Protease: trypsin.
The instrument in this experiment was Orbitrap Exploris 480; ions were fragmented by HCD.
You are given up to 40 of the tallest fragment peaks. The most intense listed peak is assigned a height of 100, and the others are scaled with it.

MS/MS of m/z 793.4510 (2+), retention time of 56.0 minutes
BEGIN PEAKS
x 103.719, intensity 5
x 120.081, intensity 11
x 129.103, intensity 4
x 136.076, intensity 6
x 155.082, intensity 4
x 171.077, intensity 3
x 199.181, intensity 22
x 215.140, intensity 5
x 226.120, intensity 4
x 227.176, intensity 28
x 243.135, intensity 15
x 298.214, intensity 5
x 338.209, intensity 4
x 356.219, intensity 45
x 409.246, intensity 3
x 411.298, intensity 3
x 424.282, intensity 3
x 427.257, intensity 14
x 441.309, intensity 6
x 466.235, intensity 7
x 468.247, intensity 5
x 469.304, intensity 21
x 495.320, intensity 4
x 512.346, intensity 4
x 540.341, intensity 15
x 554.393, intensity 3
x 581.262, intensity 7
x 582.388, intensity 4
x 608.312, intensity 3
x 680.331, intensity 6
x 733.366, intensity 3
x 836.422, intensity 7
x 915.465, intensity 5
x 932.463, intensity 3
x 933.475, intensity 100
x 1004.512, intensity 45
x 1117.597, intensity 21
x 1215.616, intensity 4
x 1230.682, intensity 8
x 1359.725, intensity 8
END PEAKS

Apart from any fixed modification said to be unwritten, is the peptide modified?
The answer is no.

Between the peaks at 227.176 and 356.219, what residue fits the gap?
The observed gap, 129.043, agrees with the residue mass of glutamate (E), 129.043.

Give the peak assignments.
933.475: y9 | 356.219: b3 | 1004.512: y10 | 227.176: b2 | 199.181: a2 | 469.304: b4 | 1117.597: y11 | 243.135: LE internal | 427.257: ELLA internal | 1230.682: y12 | 1359.725: y13 | 836.422: y8 | 466.235: y4 | 581.262: y5 | 441.309: a4 | 680.331: y6 | 915.465: y9-H2O | 468.247: PGVVD internal | 215.140: LE-CO internal | 298.214: LLA internal | 582.388: b5 | 226.120: APG internal | 338.209: b3-H2O | 155.082: PG internal | 129.103: y1-H2O | 554.393: a5

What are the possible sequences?
ILELLAPGVVDSMTK
Certainty: confident, 99%

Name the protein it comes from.
Serpin family B member 1 (SERPINB1, A0A8C8XWS9, Panthera leo), residues 220 to 234; it is shared, with other genes numbering 2.

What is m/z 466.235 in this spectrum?
You are looking at y4 at m/z 466.235, which corresponds to the last 4 residues (SMTK), charge 1+.